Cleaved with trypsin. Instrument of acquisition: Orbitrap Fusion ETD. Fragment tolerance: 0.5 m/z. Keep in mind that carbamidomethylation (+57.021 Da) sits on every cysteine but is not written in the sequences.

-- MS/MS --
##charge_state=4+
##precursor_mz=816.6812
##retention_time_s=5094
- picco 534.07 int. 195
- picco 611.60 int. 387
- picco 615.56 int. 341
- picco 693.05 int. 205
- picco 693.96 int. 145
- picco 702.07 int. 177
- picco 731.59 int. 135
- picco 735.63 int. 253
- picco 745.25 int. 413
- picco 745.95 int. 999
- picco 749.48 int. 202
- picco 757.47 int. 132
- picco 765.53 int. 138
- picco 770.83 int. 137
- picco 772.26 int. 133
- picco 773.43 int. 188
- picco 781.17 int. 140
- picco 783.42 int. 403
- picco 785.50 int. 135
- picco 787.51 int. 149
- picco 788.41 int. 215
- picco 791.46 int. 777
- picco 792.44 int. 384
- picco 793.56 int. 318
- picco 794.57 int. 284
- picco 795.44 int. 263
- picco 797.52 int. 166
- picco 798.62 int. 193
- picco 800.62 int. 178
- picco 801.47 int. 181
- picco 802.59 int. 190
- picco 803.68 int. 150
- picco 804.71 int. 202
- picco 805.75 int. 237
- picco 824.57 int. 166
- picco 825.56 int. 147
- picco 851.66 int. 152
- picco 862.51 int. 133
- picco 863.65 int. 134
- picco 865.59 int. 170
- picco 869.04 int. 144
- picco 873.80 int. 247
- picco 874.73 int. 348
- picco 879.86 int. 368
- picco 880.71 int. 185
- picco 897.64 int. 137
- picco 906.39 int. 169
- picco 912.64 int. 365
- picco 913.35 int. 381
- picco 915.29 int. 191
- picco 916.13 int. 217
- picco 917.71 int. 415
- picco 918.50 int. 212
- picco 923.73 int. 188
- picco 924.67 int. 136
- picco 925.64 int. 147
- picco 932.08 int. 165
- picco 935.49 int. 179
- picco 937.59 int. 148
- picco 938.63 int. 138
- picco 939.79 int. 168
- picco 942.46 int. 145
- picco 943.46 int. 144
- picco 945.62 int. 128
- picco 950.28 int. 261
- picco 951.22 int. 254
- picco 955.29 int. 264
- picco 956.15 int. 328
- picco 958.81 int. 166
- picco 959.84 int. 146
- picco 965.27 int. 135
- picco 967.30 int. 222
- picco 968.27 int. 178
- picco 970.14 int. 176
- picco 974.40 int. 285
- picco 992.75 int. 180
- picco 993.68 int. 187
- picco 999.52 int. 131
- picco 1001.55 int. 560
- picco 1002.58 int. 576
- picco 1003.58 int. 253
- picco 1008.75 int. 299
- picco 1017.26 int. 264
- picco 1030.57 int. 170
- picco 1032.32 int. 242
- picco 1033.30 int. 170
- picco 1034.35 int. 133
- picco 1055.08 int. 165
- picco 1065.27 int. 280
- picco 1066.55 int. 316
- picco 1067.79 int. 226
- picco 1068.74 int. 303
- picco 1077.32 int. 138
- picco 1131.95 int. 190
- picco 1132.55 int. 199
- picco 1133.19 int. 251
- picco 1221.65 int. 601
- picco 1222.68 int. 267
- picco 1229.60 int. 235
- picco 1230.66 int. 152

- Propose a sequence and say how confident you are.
  SSLLLLYKDEERLWGEAMKPLPMMSGLR (secure)

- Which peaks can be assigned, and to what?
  {"791.46": "y7", "792.44": "y7+i", "879.86": "y22^3", "917.71": "y23^3", "967.30": "b16^2", "1001.55": "y9", "1002.58": "b17^2"}

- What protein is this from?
  Potassium voltage-gated channel subfamily E member 4 (Kcne4, Q9WTW3), residues 67 to 94.

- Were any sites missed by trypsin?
  2 skipped, after K8 and R12.

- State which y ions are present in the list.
  y7, y9, y22 and y23.